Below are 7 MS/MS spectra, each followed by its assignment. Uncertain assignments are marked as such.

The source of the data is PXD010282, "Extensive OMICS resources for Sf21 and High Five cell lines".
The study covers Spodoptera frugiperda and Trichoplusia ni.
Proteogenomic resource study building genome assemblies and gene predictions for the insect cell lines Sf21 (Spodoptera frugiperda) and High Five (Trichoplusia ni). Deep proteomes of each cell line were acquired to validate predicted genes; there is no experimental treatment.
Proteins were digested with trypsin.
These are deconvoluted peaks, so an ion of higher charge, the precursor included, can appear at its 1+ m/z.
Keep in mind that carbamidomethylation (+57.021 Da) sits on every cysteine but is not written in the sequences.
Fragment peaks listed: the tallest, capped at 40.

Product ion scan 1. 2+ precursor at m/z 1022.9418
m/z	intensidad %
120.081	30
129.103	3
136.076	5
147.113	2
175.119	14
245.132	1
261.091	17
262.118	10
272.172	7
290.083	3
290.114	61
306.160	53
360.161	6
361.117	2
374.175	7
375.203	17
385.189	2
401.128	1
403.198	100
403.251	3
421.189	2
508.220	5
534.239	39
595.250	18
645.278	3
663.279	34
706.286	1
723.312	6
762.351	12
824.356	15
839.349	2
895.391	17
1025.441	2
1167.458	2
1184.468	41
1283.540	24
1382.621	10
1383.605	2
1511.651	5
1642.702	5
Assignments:
- 175.119: y1+ +R
- 306.160: y2+ +M
- 421.189: y3+ +D
- 508.220: y4+ +S
- 595.250: y5+ +S
- 723.312: y6+ +Q
- 824.356: y7+ +T
- 895.391: y8+ +A
- 1184.468: y10+ +CE
- 1283.540: y11+ +V
- 1382.621: y12+ +V
- 1511.651: y13+ +E
- 1642.702: y14+ +M
- 290.114: b2+ +[Formyl]-NF
- 403.198: b3+ +I
- 534.239: b4+ +M
- 663.279: b5+ +E
- 762.351: b6+ +V
- 706.286: y6-NH3+
- 385.189: b3-H2O+
- 645.278: b5-H2O+
- 262.118: a2+
- 375.203: a3+
- 245.132: internal IM
- 261.091: internal ME
- 290.083: internal CE
- 360.161: internal MEV
- 361.117: internal CEA
- 374.175: internal IME
- 120.081: immonium F
Leading candidate: [Formyl]-NFIMEVVCEATQSSDMR 90%
Precursor mass error: -0.5 ppm; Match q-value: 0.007; Precursor neutral mass: 2043.869 Da

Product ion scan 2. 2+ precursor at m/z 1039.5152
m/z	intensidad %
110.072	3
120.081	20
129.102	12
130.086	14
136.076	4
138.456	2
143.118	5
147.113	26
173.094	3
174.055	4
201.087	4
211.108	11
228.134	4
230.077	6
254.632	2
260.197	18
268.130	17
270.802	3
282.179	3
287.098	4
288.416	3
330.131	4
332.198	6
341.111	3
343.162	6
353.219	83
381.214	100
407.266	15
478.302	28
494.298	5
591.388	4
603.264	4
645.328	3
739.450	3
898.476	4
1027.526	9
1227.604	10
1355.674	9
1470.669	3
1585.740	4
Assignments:
- 147.113: y1+ +K
- 260.197: y2+ +L
- 407.266: y3+ +F
- 478.302: y4+ +A
- 591.388: y5+ +L
- 898.476: y7+ +CF
- 1027.526: y8+ +E
- 1227.604: y10+ +AE
- 1355.674: y12+ +GA
- 211.108: b2+ +LN[Ammonia-loss]
- 268.130: b3+ +G
- 381.214: b4+ +I
- 494.298: b5+ +L
- 129.102: y1-H2O+
- 130.086: y1-NH3+
- 353.219: a4+
- 173.094: internal AE-CO
- 201.087: internal AE
- 228.134: internal LN
- 230.077: internal ND
- 287.098: internal NDG
- 330.131: internal AEE
- 332.198: internal FLA
- 343.162: internal LND
- 120.081: immonium F
Leading candidate: LN[Ammonia-loss]GILNDGAAEECFLAFLK 70%
Precursor neutral mass: 2077.016 Da

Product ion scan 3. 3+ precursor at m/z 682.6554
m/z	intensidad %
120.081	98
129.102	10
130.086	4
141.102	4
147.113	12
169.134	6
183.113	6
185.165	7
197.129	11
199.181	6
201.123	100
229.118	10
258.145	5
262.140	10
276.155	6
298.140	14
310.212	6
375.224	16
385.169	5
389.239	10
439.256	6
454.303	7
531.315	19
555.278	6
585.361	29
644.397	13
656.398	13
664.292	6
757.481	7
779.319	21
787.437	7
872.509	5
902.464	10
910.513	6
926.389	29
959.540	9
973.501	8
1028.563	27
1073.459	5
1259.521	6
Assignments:
- 147.113: y1+ +K
- 276.155: y2+ +E
- 389.239: y3+ +I
- 585.361: y5+ +PV
- 656.398: y6+ +A
- 787.437: y7+ +M
- 902.464: y8+ +D
- 973.501: y9+ +A
- 664.292: b6+
- 779.319: b7+ +D
- 926.389: b8+ +F
- 1073.459: b9+ +F
- 1259.521: b11+ +AD
- 129.102: y1-H2O+
- 130.086: y1-NH3+
- 258.145: y2-H2O+
- 169.134: internal PV-CO
- 197.129: internal PV
- 310.212: internal PVI
- 439.256: internal PVIE
- 120.081: immonium F
Leading candidate: KGSDEFDFFADMAPVIEK 99%
Precursor mass error: -0.4 ppm; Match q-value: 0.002; Precursor neutral mass: 2044.944 Da

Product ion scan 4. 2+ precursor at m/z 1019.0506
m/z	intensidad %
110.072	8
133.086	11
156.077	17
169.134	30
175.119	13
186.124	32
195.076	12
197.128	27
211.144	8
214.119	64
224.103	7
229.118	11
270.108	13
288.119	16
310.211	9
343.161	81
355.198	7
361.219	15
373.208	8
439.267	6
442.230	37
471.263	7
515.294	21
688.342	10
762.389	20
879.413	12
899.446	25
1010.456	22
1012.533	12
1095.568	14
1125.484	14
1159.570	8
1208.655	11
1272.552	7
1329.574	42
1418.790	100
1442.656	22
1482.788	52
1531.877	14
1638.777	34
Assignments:
- 175.119: y1+ +R
- 361.219: y3+ +SV
- 515.294: y5+ +PG
- 762.389: y7+ +GW[Trp->Kynurenin]
- 899.446: y8+ +H
- 1012.533: y9+ +I
- 1159.570: y10+ +M[Oxidation]
- 1482.788: y13+ +PLL
- 214.119: b2+ +NV
- 343.161: b3+ +E
- 442.230: b4+ +V
- 688.342: y6-NH3+
- 1095.568: y10-CH4SO+
- 1208.655: y11-CH4SO+
- 1418.790: y13-CH4SO+
- 1531.877: y14-CH4SO+
- 186.124: a2+
- 211.144: internal LP
- 229.118: internal VE
- 310.211: internal VLP
- 471.263: internal PLLM[Oxidation]
- 110.072: immonium H
Leading candidate: NVEVLPLLM[Oxidation]IHGW[Trp->Kynurenin]PGSVR 90%
Precursor mass error: -0.5 ppm; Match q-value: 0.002; Precursor neutral mass: 2036.087 Da

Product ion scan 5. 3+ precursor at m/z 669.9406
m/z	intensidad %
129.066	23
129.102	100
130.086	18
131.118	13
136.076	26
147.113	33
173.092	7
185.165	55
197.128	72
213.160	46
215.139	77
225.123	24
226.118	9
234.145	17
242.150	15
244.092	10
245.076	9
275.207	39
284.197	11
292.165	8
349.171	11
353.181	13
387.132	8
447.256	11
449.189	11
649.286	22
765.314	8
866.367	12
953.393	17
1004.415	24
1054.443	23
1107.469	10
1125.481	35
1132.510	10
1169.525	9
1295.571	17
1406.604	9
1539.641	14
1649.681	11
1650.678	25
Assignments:
- 147.113: y1+ +K
- 275.207: y2+ +K
- 447.256: y4+ +GD
- 353.181: y6++ +EE
- 129.102: y1-H2O+
- 130.086: y1-NH3+
- 1132.510: y10-H3PO4+
- 1295.571: y11-H3PO4+
- 1539.641: y13-H3PO4+
- 225.123: b2-H2O+
- 1004.415: b8-NH3+
- 215.139: a2+
- 136.076: immonium Y
Leading candidate: EIQDEYKDS[Phospho]DEEGDKK 85%
Precursor mass error: +0.3 ppm; Precursor neutral mass: 2006.800 Da

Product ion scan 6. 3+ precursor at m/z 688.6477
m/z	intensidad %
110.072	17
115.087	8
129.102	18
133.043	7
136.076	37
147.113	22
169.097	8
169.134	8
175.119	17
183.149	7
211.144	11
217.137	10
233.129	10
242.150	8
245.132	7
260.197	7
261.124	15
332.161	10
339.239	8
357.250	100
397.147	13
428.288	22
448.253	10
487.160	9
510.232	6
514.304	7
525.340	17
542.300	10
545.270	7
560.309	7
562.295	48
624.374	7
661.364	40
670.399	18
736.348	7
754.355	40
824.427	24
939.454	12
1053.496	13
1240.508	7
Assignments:
- 175.119: y1+ +R
- 448.253: y4+ +TAT
- 562.295: y5+ +N
- 661.364: y6+ +V
- 824.427: y7+ +Y
- 939.454: y8+ +D
- 1053.496: y9+ +N
- 245.132: b2+ +LM
- 754.355: b7+
- 1240.508: b11+
- 545.270: y5-NH3+
- 736.348: b7-H2O+
- 217.137: a2+
- 397.147: internal HSGD
- 487.160: internal DPCN
- 110.072: immonium H
- 133.043: immonium C(cam)
- 136.076: immonium Y
Leading candidate: LMIHSGDPCNDYVNTATR 99%
Precursor mass error: +0.6 ppm; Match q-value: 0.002; Precursor neutral mass: 2062.921 Da

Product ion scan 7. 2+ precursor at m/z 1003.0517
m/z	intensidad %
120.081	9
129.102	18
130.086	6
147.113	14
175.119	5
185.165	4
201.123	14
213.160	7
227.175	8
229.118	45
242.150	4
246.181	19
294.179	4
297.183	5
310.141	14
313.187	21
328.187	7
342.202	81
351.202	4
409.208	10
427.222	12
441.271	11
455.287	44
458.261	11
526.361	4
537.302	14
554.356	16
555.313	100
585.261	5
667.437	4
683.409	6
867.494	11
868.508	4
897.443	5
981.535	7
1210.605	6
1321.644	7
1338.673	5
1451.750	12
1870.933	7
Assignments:
- 147.113: y1+ +K
- 246.181: y2+ +V
- 458.261: y4+ +PD
- 555.313: y5+ +P
- 683.409: y6+ +K
- 867.494: y8+ +PS
- 981.535: y9+ +N
- 1210.605: y11+ +ND
- 1338.673: y12+ +Q
- 1451.750: y13+ +L
- 229.118: b2+ +DL
- 342.202: b3+ +I
- 455.287: b4+ +L
- 554.356: b5+ +V
- 667.437: b6+ +L
- 129.102: y1-H2O+
- 130.086: y1-NH3+
- 537.302: y5-H2O+
- 1321.644: y12-NH3+
- 201.123: a2+
- 526.361: a5+
- 185.165: internal LV-CO
- 213.160: internal LV
- 227.175: internal LI
- 242.150: internal LQ
- 310.141: internal PPD
- 313.187: internal PSK
- 409.208: internal PPDV
Leading candidate: DLILVLQNDNPSKPPDVK 99%
Precursor mass error: -0.2 ppm; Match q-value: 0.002; Precursor neutral mass: 2004.089 Da